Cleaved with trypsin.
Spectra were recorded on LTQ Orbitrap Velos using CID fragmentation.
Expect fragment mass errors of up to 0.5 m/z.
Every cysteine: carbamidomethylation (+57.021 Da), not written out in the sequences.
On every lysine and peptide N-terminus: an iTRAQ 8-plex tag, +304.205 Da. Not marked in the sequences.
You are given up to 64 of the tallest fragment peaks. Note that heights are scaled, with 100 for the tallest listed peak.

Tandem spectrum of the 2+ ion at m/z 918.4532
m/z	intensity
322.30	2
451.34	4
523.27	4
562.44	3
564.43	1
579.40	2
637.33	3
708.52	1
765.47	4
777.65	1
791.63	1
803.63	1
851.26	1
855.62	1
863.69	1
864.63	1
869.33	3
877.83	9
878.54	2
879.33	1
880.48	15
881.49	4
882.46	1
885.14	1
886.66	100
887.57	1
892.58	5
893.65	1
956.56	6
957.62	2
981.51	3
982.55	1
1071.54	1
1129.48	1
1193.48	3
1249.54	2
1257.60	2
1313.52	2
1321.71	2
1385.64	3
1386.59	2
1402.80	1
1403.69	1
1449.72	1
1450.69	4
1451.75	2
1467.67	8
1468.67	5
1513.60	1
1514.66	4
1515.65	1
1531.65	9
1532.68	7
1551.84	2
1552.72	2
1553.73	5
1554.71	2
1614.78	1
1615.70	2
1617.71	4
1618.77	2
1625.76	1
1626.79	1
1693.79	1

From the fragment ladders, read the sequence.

Precursor m/z = 918.4532, charge = 2+, neutral mass = 1834.892 Da.

y ions read from the C-terminal end; the starting point is water plus a proton (19.018):
y1 451.34: +432.32 = K(+304.21)
y2 579.40: +128.06 = Q
y(n) 956.56: +377.16 = a gap, left open
From the last y ion up to MH+: 879.34 = a gap, left open

b ions, from the N-terminus, starting at a proton (1.007):
b(n) 523.27: +522.26 = tentatively A + F, or A + M(+15.99), or M + S, after taking off the terminal +304.21, order unknown
b(n) 637.33: +114.06 = N
b(n) 765.47: +128.14 = Q
b(n) 880.48: +115.01 = D
b(n) 981.51: +101.03 = T
b(n) 1257.60: +276.09 = tentatively E + F, or E + M(+15.99), or L/I + Y, order unknown
b(n) 1385.64: +128.04 = Q
What is left from the last b ion to MH+ less water: 432.25 = K(+304.21)

Partial sequence: <522.26>NQDT<276.09>QK.

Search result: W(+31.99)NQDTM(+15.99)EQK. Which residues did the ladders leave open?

522.26 Da is (+304.21)-W(+31.99), whose residues add up to 522.275.
276.09 Da is M(+15.99)E, whose residues add up to 276.078.
Calculated mass 1834.898 Da; observed 1834.892 Da.

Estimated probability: 0.90
Explained peaks: 451.34 is y(1), 523.27 is b(1), 562.44 is y(2)-NH3, 579.40 is y(2), 637.33 is b(2), 765.47 is b(3), 880.48 is b(4), 881.49 is b(4) isotope, 956.56 is y(5), 957.62 is y(5) isotope, 981.51 is b(5), 982.55 is b(5) isotope, 1257.60 is b(7), 1385.64 is b(8), 1386.59 is b(8) isotope